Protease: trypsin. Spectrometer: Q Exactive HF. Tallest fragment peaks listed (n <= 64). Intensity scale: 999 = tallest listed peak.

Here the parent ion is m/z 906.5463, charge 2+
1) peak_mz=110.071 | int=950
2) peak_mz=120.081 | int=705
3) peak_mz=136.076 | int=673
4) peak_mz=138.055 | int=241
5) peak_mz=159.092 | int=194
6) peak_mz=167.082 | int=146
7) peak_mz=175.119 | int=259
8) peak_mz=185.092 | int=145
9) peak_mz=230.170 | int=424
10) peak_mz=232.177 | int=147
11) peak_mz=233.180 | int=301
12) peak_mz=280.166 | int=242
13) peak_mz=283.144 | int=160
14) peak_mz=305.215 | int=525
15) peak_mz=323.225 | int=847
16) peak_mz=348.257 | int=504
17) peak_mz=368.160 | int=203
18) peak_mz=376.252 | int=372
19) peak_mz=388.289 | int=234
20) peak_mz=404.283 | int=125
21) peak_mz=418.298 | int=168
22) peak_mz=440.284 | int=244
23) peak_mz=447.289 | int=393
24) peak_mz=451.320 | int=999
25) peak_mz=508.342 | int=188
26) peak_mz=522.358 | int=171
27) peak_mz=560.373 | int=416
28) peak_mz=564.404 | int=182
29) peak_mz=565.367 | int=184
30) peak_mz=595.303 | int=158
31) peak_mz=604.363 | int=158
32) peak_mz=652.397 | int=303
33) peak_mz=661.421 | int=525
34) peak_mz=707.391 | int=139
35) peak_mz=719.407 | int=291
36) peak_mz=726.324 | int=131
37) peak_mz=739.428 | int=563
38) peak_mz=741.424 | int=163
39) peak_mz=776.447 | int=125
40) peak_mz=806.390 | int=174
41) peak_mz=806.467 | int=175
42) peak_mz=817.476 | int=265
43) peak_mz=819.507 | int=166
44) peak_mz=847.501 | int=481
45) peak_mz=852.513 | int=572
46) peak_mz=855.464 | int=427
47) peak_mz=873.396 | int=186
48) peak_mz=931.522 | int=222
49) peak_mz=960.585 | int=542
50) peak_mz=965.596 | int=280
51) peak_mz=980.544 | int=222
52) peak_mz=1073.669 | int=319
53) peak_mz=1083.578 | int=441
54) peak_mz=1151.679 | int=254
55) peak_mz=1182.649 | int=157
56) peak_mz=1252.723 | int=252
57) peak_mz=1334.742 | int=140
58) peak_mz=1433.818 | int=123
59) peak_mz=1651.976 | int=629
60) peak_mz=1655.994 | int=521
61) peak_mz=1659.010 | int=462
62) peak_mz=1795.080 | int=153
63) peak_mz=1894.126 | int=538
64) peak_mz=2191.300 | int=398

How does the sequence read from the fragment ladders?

The precursor ion at m/z 906.5463 carries charge 2+, so its neutral mass is 1811.078 Da.

The y ladder begins at 19.018 (water plus a proton) and is read from the C-terminus:
y1 451.320: +432.302 = K(+304.21)
y2 565.367: +114.047 = N
y3 652.397: +87.030 = S
y4 739.428: +87.031 = S
y5 852.513: +113.085 = L/I
y6 965.596: +113.083 = L/I
y7 1151.679: +186.083 = W
y8 1252.723: +101.044 = T
From the final y ion to the full peptide (MH+): 559.36 = a gap that may be R + V, after taking off the terminal +304.21 (this step gives no order)

b ladder, read from the N-terminal end, beginning with a proton (1.007):
b1 376.252: +375.245 = A with the terminal +304.21
b2 447.289: +71.037 = A
b3 560.373: +113.084 = L/I
b4 661.421: +101.048 = T
b5 847.501: +186.080 = W
b6 960.585: +113.084 = L/I
b7 1073.669: +113.084 = L/I

Sequence matched: [+304.2071]-AALTWILSSNK[+304.2071] (theoretical mass 1811.080 Da). The ladders do not distinguish L from I.

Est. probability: 0.99
Annotation:
159.092,W immonium
305.215,whole tag
348.257,a1
376.252,b1
447.289,b2
451.320,y1
560.373,b3
565.367,y2
652.397,y3
661.421,b4
739.428,y4
819.507,a5
847.501,b5
852.513,y5
960.585,b6
965.596,y6
1073.669,b7
1151.679,y7
1252.723,y8